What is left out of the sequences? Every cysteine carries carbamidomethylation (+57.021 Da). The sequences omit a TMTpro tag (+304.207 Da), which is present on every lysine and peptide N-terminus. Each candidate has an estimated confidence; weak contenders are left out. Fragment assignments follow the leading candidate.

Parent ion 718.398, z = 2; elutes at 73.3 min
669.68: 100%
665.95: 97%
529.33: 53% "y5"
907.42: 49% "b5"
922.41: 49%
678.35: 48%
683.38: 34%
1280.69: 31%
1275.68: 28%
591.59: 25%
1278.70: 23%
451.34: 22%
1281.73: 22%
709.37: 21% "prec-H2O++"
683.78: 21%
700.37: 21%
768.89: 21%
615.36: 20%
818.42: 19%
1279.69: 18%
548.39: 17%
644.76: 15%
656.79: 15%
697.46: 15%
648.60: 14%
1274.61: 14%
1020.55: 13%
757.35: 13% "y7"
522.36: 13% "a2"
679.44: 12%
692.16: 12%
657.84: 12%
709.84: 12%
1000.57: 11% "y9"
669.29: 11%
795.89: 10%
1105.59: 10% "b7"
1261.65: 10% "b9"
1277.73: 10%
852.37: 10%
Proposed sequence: MNELDVVGVR (confident, 99%)
Mods: only the fixed ones
Share of listed intensity explained: 19%
Observed mass: 1434.781 Da
Stretches of unproven order: N2-E3, L4-D5, G8-V9

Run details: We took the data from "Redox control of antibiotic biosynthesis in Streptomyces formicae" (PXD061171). The sample derives from Streptomyces formicae. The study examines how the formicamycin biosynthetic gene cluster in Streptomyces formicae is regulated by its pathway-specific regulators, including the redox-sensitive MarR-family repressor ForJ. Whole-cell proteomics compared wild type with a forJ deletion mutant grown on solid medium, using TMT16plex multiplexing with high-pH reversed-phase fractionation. Recorded for this sample: material: whole-cell biomass; medium: SFM agar; time: 5 days growth. Enzymatic digestion was performed using trypsin. Mass spectrometer: Orbitrap Eclipse. Fragmentation method: CID. Fragment masses are of low resolution, good to about 0.5 m/z.